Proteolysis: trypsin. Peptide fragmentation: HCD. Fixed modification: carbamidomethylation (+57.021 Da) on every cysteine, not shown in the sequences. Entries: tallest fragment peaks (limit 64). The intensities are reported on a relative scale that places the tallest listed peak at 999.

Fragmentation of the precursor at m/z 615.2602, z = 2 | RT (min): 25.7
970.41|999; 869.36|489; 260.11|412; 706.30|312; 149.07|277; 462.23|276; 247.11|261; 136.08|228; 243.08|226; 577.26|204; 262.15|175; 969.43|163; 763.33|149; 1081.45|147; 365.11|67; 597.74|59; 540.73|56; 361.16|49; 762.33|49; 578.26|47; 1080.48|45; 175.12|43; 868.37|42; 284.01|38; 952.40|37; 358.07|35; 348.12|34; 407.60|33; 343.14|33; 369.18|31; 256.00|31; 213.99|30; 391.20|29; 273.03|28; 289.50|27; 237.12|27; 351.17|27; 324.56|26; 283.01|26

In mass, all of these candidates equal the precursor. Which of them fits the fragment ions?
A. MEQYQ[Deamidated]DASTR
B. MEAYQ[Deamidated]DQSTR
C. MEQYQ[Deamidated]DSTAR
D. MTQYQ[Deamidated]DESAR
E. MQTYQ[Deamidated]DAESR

Answer: E (MQTYQ[Deamidated]DAESR).

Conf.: 99%
Annotation:
136.08 → immonium Y
175.12 → y1
243.08 → b2-NH3
260.11 → b2
262.15 → y2
343.14 → b3-H2O
361.16 → b3
391.20 → y3
462.23 → y4
540.73 → y9-H2O++
577.26 → y5
706.30 → y6
869.36 → y7
952.40 → y8-H2O
970.41 → y8
1081.45 → y9-NH3